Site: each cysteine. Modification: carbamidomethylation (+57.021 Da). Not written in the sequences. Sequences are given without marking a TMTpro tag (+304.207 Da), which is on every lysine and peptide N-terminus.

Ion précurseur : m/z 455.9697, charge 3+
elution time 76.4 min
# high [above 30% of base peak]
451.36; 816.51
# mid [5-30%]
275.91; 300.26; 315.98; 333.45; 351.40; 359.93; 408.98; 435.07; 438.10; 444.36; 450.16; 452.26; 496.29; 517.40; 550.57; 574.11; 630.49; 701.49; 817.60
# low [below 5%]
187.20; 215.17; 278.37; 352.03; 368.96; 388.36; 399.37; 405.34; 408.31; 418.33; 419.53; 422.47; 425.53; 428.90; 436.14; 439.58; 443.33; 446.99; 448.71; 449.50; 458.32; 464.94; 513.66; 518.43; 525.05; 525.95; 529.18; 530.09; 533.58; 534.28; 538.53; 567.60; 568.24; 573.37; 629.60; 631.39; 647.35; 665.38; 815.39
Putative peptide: IVLADVK 80%; or IVIADVK 15%
Measured neutral mass: 1364.887 Da
Ions assigned under the best match: 451.36 (y1 +K), 550.57 (y2 +V), 665.38 (y3 +D), 368.96 (y4 2+ +A), 418.33 (b1 +I), 517.40 (b2 +V), 630.49 (b3 +L), 315.98 (b3 2+), 701.49 (b4 +A), 351.40 (b4 2+), 816.51 (b5 +D), 408.98 (b5 2+), 450.16 (p-H2O 3+), 452.26 (y1 isotope), 518.43 (b2 isotope), 631.39 (b3 isotope), 817.60 (b5 isotope)

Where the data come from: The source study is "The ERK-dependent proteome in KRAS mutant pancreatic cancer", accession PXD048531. Species sampled: Homo sapiens. Urea lysis, reduction/alkylation, LysC/trypsin digestion, TMTpro 16-plex labelling, high-pH RP fractionation (24 proteome fractions; Fe-NTA then TiO2 phosphoenrichment), nanoLC C18 120 min on Orbitrap Fusion Lumos, SPS-MS3 for proteome, HCD MS2 for phosphoproteome. Sample conditions: material: cultured cells; health: pancreatic ductal adenocarcinoma (KRAS mutant); extract: total peptides (global proteome); multiplexed conditions: SCH772984 1 uM vs vehicle (DMSO), 1 h and 24 h; fraction: 16. Digested with trypsin. Instrument and fragmentation method: Orbitrap Fusion Lumos, CID. The fragment scans are low resolution (about ±0.5 m/z).